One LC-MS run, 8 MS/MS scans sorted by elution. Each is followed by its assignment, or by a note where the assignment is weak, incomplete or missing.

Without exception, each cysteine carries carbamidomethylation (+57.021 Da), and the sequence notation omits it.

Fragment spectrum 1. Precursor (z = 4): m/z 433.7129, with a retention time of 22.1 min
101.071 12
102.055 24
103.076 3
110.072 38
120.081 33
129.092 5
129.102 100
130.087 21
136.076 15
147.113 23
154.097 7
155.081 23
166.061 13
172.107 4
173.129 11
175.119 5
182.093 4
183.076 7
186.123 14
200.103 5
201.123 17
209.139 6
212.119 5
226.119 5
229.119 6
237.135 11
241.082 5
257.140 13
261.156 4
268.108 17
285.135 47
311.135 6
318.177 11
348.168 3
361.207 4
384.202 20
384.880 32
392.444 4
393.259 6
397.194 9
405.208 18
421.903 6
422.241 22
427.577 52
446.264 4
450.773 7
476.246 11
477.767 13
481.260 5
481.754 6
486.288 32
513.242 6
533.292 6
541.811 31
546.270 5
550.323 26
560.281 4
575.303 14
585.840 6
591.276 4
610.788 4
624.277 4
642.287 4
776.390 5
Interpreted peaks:
Imm-E	102.055
Imm-H	110.072
Imm-F	120.081
y1-H2O	129.102
y1-NH3	130.087
y1	147.113
a2	257.140
y2	261.156
b2	285.135
y3	318.177
b3	384.202
y4	405.208
y5	476.246
y10 2+	481.260
b4	513.242
y6	591.276
b5-H2O	624.277
b5	642.287
y8	776.390
First choice: FHVEEEGKGKDASGNK (confidence 99%)
Modifications: none | Formula: C73H114N22O27 | Error: +0.1 ppm | Source protein: Phosphoglycerate kinase 1 (PGK1, P00558) | Organism: Homo sapiens

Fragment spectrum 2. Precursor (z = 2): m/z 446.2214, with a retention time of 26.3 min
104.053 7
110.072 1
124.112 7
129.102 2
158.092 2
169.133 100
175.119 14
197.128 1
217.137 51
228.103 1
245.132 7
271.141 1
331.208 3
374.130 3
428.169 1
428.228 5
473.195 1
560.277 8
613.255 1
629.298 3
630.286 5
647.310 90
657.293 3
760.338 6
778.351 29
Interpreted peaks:
Imm-M	104.053
y1-NH3	158.092
y1	175.119
a2	217.137
b2	245.132
internal-NGV	271.141
y3	331.208
internal-SDNG	374.130
y4-NH3	428.228
y5	560.277
y6-H2O	629.298
y6-NH3	630.286
y6	647.310
y7-H2O	760.338
y7	778.351
First choice: LMSDNGVR (confidence 99%)
Modifications: none | Formula: C35H62N12O13S | Error: +0.3 ppm | Source protein: Succinate--CoA ligase [GDP-forming] subunit beta, mitochondrial (SUCLG2, Q96I99) | Organism: Homo sapiens

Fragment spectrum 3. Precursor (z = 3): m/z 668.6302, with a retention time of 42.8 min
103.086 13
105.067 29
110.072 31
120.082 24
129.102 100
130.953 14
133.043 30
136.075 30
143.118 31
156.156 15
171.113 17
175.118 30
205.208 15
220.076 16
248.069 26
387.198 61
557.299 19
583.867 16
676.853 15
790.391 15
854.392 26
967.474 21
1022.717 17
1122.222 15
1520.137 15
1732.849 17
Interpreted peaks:
Imm-H	110.072
Imm-C(cam)	133.043
y1	175.118
a2	220.076
b2	248.069
y3	387.198
y5	557.299
y7	854.392
y8	967.474
First choice: SCCTSVNEVICHGIPDR (confidence 90%)
Modifications: only the fixed ones | Formula: C79H130N26O29S3 | Error: +1.4 ppm | Source protein: Methionine aminopeptidase 1 (METAP1, P53582) | Organism: Homo sapiens

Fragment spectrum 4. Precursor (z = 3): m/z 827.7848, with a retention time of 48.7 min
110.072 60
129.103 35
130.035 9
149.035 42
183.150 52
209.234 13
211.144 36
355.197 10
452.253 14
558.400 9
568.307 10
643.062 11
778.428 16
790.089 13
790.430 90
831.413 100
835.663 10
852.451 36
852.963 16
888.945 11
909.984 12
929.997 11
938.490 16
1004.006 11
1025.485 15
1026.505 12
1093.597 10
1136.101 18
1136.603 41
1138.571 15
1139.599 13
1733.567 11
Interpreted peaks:
Imm-H	110.072
a2	183.150
b2	211.144
internal-PEK	355.197
internal-PEKVN	568.307
y24 3+	790.089
y8	831.413
y18 2+	852.451
y10	1025.485
y23 2+	1136.101
y23 2+ M+1	1136.603
y11	1138.571
First choice: LPPEKVNPLGGAVALGHPLGCTGAR (confidence 60%)

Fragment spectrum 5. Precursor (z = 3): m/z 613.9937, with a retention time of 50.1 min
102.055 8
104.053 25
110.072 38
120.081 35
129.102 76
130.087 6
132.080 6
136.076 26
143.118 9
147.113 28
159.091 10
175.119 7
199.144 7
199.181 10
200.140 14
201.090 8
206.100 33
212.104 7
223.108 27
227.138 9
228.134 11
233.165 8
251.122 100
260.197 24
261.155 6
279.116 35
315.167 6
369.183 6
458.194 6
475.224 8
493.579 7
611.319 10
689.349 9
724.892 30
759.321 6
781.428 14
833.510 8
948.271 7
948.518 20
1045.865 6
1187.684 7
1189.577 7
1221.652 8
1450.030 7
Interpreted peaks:
Imm-M	104.053
Imm-F	120.081
y1-H2O	129.102
y1-NH3	130.087
y1	147.113
Imm-W	159.091
internal-IGG	228.134
a2	251.122
y2	260.197
b2	279.116
internal-GGLS	315.167
y10 2+	611.319
y13 2+	724.892
y14 2+	781.428
y7	833.510
y10	1221.652
First choice: MFIGGLSWDTTKKDLK (confidence 90%)
Modifications: none | Formula: C84H134N20O24S | Error: -0.4 ppm | Source protein: Heterogeneous nuclear ribonucleoprotein D0 (HNRNPD, Q14103) | Organism: Homo sapiens

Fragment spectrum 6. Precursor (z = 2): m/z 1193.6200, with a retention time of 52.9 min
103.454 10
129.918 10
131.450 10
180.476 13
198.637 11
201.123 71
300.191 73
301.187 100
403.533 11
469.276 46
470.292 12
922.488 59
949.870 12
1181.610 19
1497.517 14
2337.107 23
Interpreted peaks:
b2	201.123
b3	300.191
y3	301.187
y5	469.276
b5	470.292
y9	922.488
First choice: SIVVANYEESIKMPINEPAPGK (confidence 90%)
Modifications: none | Formula: C106H172N26O34S | Error: +0.2 ppm | Source protein: 4-hydroxyphenylpyruvate dioxygenase (HPD, P32754) | Organism: Homo sapiens

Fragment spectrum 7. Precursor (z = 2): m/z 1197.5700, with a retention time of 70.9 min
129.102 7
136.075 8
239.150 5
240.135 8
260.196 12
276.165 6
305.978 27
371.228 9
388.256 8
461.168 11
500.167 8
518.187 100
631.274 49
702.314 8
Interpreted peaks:
Imm-Y	136.075
y2	260.196
y3-NH3	371.228
y3	388.256
b4	461.168
b5	518.187
b6	631.274
b7	702.314
First choice: [Gln->pyro-Glu]-QGEYGLASICNGGGGASAM[Oxidation]LIQKL (confidence 90%)
Modifications: cyclisation to pyroglutamate on the N-terminus and oxidation on M19 | Formula: C101H164N28O35S2 | Error: -4.2 ppm | Source protein: Acetyl-CoA acetyltransferase, mitochondrial (ACAT1, P24752) | Organism: Homo sapiens

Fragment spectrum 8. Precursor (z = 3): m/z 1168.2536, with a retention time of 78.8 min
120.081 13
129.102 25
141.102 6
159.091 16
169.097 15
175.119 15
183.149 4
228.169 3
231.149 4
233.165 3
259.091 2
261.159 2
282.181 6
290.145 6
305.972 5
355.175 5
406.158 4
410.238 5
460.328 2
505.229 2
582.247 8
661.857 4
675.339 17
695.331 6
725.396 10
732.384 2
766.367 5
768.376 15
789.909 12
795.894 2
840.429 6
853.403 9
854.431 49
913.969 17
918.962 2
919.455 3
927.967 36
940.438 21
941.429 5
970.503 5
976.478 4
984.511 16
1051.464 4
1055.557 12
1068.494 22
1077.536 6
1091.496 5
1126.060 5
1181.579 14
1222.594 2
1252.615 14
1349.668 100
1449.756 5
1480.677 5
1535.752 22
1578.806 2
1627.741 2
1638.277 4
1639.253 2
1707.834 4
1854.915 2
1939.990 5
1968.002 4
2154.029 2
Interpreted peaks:
Imm-F	120.081
internal-PA-CO	141.102
Imm-W	159.091
internal-PA	169.097
y1	175.119
b2	228.169
internal-FI-CO	233.165
internal-EE	259.091
internal-FI	261.159
internal-PAI	282.181
y2	290.145
internal-WPA	355.175
internal-EEF	406.158
internal-PAIQ	410.238
internal-FIED	505.229
y4	582.247
y12 2+	675.339
y5	695.331
b12 2+	725.396
b6	732.384
y6	766.367
y13 2+	768.376
b13 2+	789.909
y7	853.403
b14 2+	854.431
b15-H2O 2+	918.962
b15-NH3 2+	919.455
b15 2+	927.967
y8	940.438
b16 2+	984.511
y9-NH3	1051.464
y9	1068.494
b17 2+	1077.536
b18 2+	1126.060
y10	1181.579
y11	1252.615
y12	1349.668
b12	1449.756
y13	1535.752
b13	1578.806
y27 2+	1638.277
b14	1707.834
b15	1854.915
b16	1968.002
First choice: KVFIEDVSREFVEEFIWPAIQSSALYEDR (confidence 99%)
Modifications: none | Formula: C162H240N38O49 | Error: -1.9 ppm | Source protein: Argininosuccinate synthase (ASS1, P00966) | Organism: Homo sapiens

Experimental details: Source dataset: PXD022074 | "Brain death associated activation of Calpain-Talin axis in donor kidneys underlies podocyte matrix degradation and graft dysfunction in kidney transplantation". Source organism: Homo sapiens. The proteins had been digested by trypsin. The mass spectrometer used for acquisition was Q Exactive HF.